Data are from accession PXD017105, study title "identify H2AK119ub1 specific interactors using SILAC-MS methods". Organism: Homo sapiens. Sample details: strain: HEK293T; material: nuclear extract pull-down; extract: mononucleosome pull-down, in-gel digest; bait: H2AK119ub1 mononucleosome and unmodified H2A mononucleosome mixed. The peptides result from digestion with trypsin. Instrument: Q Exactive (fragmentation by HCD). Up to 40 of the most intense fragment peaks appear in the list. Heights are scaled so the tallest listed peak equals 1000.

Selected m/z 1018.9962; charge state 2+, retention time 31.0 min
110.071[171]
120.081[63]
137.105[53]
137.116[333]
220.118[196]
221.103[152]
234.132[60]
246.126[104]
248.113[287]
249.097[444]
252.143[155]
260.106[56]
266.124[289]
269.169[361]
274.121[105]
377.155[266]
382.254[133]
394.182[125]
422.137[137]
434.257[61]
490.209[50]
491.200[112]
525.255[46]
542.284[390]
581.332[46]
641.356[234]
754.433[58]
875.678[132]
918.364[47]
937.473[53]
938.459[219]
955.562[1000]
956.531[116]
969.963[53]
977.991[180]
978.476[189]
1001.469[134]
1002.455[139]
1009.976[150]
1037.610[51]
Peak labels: y2 at 269.169 | y3 at 382.254 | y4 at 542.284 | y5 at 641.356 | y6 at 754.433 | y8 at 1037.610 | b2 at 266.124 | b3 at 394.182 | y1-H2O at 137.116 | y2-NH3 at 252.143 | y4-NH3 at 525.255 | b2-H2O at 248.113 | b2-NH3 at 249.097 | b3-NH3 at 377.155 | b4-H2O at 490.209 | b4-NH3 at 491.200 | internal C[+57.0215]L-CO at 246.126 | internal VC[+57.0215] at 260.106 | internal C[+57.0215]L at 274.121 | imm H at 110.071 | imm F at 120.081
Peptide call: QHQNTM[+15.9949]EDK[+8.0142]FIVC[+57.0215]LNK[+8.0142]
Chance of being right: 0.99
Modifications: oxidation on M6, a heavy SILAC label on K9, carbamidomethylation on C13 and a heavy SILAC label on K16
Chemical formula: C73[13C]12H137N21[15N]4O28S2
Calculated monoisotopic mass: 2035.9790 Da
Mass error: -0.6 ppm
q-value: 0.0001
Protein match: DNA-dependent protein kinase catalytic subunit (PRKDC, P78527)
Species: Homo sapiens
Order not fixed by the main ion series: Q1-H2, N4-D8, K9-F10, N15-K16